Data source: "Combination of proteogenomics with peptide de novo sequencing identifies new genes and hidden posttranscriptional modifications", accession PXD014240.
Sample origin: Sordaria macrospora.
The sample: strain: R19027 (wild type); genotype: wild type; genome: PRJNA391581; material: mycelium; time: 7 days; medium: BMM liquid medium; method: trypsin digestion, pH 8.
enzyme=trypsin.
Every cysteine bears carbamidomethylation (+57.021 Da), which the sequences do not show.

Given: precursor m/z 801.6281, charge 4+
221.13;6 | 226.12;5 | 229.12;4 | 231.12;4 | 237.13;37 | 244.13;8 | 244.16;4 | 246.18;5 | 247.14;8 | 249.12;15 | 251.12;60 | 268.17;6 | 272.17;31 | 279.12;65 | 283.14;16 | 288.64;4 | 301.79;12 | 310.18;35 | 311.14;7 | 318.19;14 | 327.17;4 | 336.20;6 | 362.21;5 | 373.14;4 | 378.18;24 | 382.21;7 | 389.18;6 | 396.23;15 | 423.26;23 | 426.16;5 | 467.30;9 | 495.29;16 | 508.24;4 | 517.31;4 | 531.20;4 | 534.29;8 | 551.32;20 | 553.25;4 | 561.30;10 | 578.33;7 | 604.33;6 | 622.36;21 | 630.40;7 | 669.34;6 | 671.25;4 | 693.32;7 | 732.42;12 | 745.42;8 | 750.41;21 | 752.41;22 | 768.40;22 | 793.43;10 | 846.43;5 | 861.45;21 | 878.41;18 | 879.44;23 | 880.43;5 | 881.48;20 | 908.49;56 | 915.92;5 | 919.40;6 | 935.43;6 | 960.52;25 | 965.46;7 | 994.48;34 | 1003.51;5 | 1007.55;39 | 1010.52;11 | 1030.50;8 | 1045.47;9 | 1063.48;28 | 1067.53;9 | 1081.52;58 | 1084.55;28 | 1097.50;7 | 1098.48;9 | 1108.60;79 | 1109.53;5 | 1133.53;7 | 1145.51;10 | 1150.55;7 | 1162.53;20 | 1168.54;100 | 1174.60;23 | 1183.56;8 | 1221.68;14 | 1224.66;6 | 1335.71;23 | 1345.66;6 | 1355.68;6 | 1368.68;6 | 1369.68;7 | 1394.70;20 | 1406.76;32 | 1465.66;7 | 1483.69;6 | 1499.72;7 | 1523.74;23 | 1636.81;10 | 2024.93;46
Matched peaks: 310.18 y2 | 423.26 y3 | 551.32 y4 | 622.36 y5 | 750.41 y6 | 879.44 y7 | 994.48 y8 | 1081.52 y9 | 1168.54 y10 | 1368.68 y12 | 1483.69 y13 | 244.13 b2 | 508.24 b4 | 693.32 b6 | 878.41 b8 | 935.43 b9 | 1063.48 b10 | 1162.53 b11 | 534.29 y4-NH3 | 861.45 y7-H2O | 1150.55 y10-H2O | 1465.66 y13-H2O | 2024.93 y17-NH3 | 226.12 b2-H2O | 389.18 b3-H2O | 1045.47 b10-H2O | 1145.51 b11-NH3 | 373.14 int. DEQ | 426.16 int. FYD | 1369.68 y12 13C
Possible peptides:
  DKYTNAGQGQVFTFYDSLSSDEQAQLYK	99%
Modifications: none; Chemical formula: C142H207N35O50; Theoretical neutral mass: 3202.4731 Da; Intensity explained: 36%; Backbone bonds with an ion: 18 of 27; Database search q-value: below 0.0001; Protein match: UDP-N-acetylglucosamine diphosphorylase (SMACR_12608, A0A8S9A7S6); Protein positions: 18-45; Measured neutral mass: 3202.483 Da; Residues the ladder does not order: D1-K2, Y3-T4, N5-A6, G7-Q8, F12-Y15, S17-L18, Y27-K28
Probable second peptide in the scan: VPANLTVYDIAGLTR (2+), giving 268.17 b3 | 382.21 b4 | 495.29 b5 | 517.31 y5 | 630.40 y6 | 745.42 y7 | 908.49 y8 | 1007.55 y9 | 1108.60 y10 | 1221.68 y11 | 1406.76 y13